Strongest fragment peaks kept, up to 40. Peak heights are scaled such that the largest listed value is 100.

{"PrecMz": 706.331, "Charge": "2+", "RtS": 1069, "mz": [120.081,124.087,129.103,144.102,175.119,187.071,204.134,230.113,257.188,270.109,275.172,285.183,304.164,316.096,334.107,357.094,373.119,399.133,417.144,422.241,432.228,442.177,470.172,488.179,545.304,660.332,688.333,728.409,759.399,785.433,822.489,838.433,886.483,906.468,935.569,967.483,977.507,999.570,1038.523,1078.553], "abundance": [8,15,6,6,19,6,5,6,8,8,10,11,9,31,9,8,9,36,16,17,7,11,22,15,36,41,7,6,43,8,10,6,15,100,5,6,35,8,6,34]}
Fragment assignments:
mz,ion
175.119,y1
304.164,y2
545.304,y4
660.332,y5
759.399,y6
906.468,y7
977.507,y8
1078.553,y9
187.071,b2
334.107,b3
270.109,b3-CH4SO
316.096,b3-H2O
417.144,b4-H2O
488.179,b5-H2O
688.333,b7-CH4SO
120.081,immonium F
Proposed sequence: EGM[Oxidation]TAFVDLQER, 99%
Chemical formula: C59H94N16O22S
Explained intensity: 63%
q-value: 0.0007
Precursor neutral mass: 1410.647 Da
Order not shown by the fragments: E1-G2, L9-Q10
Looks chimeric with: LATQLTGPVM[Oxidation]PIR (2+, m/z 706.90): y6 728.409, y7 785.433, y8 886.483, y9 999.570

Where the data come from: The enzyme used for digestion was trypsin. The instrument in this experiment was Q Exactive HF; ions were fragmented by HCD.